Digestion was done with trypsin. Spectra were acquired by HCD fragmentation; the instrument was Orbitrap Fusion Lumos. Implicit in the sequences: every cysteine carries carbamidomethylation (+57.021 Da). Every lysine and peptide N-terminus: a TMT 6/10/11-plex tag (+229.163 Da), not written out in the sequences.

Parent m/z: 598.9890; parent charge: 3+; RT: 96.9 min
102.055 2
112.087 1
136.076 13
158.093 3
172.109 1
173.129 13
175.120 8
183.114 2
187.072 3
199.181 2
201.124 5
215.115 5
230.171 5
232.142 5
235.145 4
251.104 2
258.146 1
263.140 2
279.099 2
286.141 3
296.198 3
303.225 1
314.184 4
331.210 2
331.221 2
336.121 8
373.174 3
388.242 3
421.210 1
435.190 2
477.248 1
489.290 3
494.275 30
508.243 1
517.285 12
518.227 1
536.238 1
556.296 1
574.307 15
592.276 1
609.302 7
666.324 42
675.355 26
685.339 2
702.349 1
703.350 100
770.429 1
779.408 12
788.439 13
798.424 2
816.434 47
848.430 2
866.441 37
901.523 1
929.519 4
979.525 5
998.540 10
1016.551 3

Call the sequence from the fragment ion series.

With m/z 598.9890 and charge 3+, the precursor has a neutral mass of 1793.945 Da.

The y-ion series, read from the C-terminus, with a start of 19.018 (water plus a proton):
y1 175.120: +156.102 = R
y2 232.142: +57.022 = G
y3 331.210: +99.068 = V
y4 494.275: +163.065 = Y
y5 609.302: +115.027 = D
y6 666.324: +57.022 = G
y7 779.408: +113.084 = L/I
y8 866.441: +87.033 = S
y9 979.525: +113.084 = L/I
What is left from the last y ion to MH+: 815.43 = a gap, not read here

The b-ion series, read from the N-terminus, with a start of 1.007 (one proton):
b1 331.221: +330.214 = T with the terminal +229.16
b2 388.242: +57.021 = G
b3 517.285: +129.043 = E
b4 574.307: +57.022 = G
b5 703.350: +129.043 = E
b6 816.434: +113.084 = L/I
b7 929.519: +113.085 = L/I
b8 1016.551: +87.032 = S

Match: TGEGELISLGDYVGR, calculated mass 1793.936 Da. These steps cannot tell L from I.

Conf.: very strong
Peak annotations:
| m/z | ion |
|---|---|
| 175.12 | y1 +R |
| 232.14 | y2 +G |
| 331.21 | y3 +V |
| 494.28 | y4 +Y |
| 609.30 | y5 +D |
| 666.32 | y6 +G |
| 779.41 | y7 +L |
| 866.44 | y8 +S |
| 979.53 | y9 +I |
| 331.22 | b1 +T |
| 388.24 | b2 +G |
| 517.29 | b3 +E |
| 574.31 | b4 +G |
| 703.35 | b5 +E |
| 816.43 | b6 +L |
| 929.52 | b7 +I |
| 1016.55 | b8 +S |
| 158.09 | y1-NH3 |
| 215.12 | y2-NH3 |
| 314.18 | y3-NH3 |
| 477.25 | y4-NH3 |
| 592.28 | y5-NH3 |
| 848.43 | y8-H2O |
| 556.30 | b4-H2O |
| 685.34 | b5-H2O |
| 798.42 | b6-H2O |
| 998.54 | b8-H2O |
| 303.23 | a1 |
| 489.29 | a3 |
| 675.36 | a5 |
| 788.44 | a6 |
| 901.52 | a7 |
| 173.13 | internal IS-CO |
| 183.11 | internal IS-H2O |
| 187.07 | internal GE |
| 201.12 | internal IS |
| 235.15 | internal YV-CO |
| 251.10 | internal DY-CO |
| 258.15 | internal SLG |
| 263.14 | internal YV |
| 279.10 | internal DY |
| 286.14 | internal LGD |
| 336.12 | internal GDY |
| 373.17 | internal SLGD |
| 435.19 | internal GDYV |
| 102.06 | imm(E) |
| 112.09 | imm(R-NH3) |
| 136.08 | imm(Y) |
| 230.17 | whole tag |